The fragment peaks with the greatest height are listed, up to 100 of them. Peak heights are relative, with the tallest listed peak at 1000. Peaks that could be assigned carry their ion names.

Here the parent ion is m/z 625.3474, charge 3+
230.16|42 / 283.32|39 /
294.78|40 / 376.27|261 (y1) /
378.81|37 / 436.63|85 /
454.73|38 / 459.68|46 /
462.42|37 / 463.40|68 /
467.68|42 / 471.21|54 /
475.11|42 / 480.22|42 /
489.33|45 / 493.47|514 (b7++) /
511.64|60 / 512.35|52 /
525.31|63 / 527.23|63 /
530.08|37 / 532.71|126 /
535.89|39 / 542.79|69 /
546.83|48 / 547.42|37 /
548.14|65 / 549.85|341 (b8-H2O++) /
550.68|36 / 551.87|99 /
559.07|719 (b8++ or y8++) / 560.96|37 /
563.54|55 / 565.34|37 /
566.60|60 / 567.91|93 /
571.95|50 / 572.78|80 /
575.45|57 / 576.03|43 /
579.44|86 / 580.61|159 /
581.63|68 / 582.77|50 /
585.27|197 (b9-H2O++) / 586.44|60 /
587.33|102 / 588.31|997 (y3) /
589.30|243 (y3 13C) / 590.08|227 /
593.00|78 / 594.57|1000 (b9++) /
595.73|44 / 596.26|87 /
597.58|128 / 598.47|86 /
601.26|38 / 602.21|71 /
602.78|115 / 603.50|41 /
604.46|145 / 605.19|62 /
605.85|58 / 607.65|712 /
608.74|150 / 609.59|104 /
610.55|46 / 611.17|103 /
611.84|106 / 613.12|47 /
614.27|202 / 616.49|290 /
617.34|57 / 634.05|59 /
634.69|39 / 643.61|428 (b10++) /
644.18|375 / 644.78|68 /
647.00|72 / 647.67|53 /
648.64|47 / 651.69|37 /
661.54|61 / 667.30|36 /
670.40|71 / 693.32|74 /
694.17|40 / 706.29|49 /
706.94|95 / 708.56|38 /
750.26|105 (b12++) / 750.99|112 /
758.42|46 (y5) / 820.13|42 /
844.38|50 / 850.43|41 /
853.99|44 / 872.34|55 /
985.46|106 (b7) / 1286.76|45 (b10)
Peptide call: [+229.1629]-LDAVEDLMAVPDK[+229.1629]
Match probability: 0.90
Modifications: a TMT 6/10/11-plex tag on the N-terminus and a TMT 6/10/11-plex tag on K13 | Theoretical neutral mass: 1873.0272 Da | Error: -3.7 ppm | Protein: DNA mismatch repair protein Msh6 (Msh6, P54276) | Location: 789-801 | Taxon: Mus musculus | Precursor neutral mass: 1873.020 Da | Order not fixed by the main ion series: L1-L7, P11-D12

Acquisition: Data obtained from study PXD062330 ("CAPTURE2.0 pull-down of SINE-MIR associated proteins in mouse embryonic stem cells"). Sampled organism(s): Mus musculus. Sample conditions: strain: embryonic stem cells; material: cells; extract: CAPTURE2.0 biotin pull-down (biotinylated dCas9 with MIR-targeting sgRNAs). Proteins were proteolysed with trypsin. These are CID spectra acquired on Orbitrap Eclipse. Fragment tolerance: 0.5 m/z.